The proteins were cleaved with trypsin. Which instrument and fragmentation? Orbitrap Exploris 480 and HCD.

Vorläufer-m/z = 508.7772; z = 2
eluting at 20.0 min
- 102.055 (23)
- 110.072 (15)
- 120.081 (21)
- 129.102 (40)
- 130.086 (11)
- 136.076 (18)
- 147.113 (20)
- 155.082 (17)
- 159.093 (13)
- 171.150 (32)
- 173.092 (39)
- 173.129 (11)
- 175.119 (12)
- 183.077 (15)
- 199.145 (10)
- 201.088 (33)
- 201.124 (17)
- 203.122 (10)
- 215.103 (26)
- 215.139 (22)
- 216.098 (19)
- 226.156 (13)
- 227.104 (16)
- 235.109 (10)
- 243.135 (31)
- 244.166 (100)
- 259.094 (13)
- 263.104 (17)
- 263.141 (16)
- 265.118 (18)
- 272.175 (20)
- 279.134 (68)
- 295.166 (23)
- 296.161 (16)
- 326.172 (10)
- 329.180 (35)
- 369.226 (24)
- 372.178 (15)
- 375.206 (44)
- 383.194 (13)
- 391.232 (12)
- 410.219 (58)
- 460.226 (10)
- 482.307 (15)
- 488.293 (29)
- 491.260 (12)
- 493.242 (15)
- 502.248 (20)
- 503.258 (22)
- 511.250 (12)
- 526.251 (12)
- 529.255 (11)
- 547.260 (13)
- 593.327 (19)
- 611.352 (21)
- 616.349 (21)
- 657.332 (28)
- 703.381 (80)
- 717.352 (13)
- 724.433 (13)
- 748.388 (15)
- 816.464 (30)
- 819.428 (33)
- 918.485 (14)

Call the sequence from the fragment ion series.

Taking the precursor at m/z 508.7772 with its charge of 2+, we get a neutral mass of 1015.540 Da.

The y ladder begins at 19.018 (water plus a proton) and is read from the C-terminus:
y1 147.113: +128.095 = K
y2 244.166: +97.053 = P
y3 375.206: +131.040 = M
y4 488.293: +113.087 = L/I
y5 616.349: +128.056 = Q
y6 703.381: +87.032 = S
y7 816.464: +113.083 = L/I
From the last y ion up to MH+: 200.08 = a gap consistent with A + E

Result: <200.08>LSQLMPK, incomplete where a mass is shown. Leu and Ile weigh the same, so both are written L.

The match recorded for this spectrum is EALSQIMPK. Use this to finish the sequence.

200.08: EA, 200.080 by calculation
Peptide mass: 1015.537 Da (calculated).

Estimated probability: 99%
Matched peaks:
102.055	a1
129.102	y1-H2O
130.086	y1-NH3
147.113	y1
173.092	a2
183.077	b2-H2O
201.088	b2
226.156	y2-H2O
244.166	y2
296.161	b3-H2O
329.180	LSQ internal
375.206	y3
383.194	b4-H2O
460.226	SQIM internal
488.293	y4
511.250	b5-H2O
616.349	y5
703.381	y6
816.464	y7